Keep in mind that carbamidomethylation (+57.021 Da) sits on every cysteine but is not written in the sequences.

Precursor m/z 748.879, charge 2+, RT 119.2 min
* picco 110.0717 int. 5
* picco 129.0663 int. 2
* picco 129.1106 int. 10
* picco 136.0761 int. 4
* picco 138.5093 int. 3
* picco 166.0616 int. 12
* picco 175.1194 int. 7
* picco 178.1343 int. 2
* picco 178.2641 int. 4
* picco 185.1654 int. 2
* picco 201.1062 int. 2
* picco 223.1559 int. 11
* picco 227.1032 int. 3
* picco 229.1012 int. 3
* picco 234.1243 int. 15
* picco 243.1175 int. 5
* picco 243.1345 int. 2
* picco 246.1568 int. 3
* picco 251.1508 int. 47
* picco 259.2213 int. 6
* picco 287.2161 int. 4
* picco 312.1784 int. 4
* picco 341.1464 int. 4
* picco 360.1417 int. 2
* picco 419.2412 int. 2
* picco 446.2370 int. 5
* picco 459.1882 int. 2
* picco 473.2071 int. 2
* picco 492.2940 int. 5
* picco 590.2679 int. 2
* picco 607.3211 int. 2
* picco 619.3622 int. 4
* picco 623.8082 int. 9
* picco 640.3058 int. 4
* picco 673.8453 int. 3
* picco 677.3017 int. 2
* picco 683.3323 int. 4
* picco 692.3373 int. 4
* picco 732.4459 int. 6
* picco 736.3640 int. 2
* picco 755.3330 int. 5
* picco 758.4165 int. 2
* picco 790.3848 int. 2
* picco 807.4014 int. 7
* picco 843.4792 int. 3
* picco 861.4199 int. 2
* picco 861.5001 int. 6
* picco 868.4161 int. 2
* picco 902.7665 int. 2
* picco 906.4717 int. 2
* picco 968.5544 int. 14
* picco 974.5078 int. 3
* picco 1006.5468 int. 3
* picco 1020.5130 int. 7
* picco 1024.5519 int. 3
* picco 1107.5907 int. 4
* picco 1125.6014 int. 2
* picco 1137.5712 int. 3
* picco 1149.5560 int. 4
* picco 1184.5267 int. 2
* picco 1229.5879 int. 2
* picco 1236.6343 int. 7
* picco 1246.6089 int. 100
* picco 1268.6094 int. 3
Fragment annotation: 175.1194: y1 +R | 492.2940: y4 +LFG | 607.3211: y5 +D | 736.3640: y6 +E | 807.4014: y7 +A | 906.4717: y8 +V | 1020.5130: y9 +N | 1149.5560: y10 +E | 1246.6089: y11 +P | 623.8082: y11^2 | 692.3373: y12^2 +H | 251.1508: b2 +LH | 1229.5879: y11-17 | 683.3323: y12-18^2 | 223.1559: a2 | 227.1032: internal PE | 341.1464: internal PEN | 110.0717: H immonium
Peptide call: LHPENVAEDLFGR 99%
Formula: C66H101N19O21; Calculated monoisotopic mass: 1495.7419 Da; Explained intensity: 55%; Precursor neutral mass: 1495.743 Da; Order not fixed by the main ion series: L10-G12

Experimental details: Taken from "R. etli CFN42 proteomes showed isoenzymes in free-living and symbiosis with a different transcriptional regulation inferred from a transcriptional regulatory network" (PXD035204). The sample is from Rhizobium etli CFN 42. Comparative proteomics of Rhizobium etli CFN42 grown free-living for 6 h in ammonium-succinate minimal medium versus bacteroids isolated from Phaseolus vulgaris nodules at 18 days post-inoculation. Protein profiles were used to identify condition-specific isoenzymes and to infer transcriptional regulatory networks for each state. The sample: strain: CFN42; material: free-living cells; setting: free-living culture; time: 6 h growth; medium: minimal medium with ammonium chloride and succinate. Cleavage enzyme: trypsin. Spectra were recorded on LTQ using HCD fragmentation.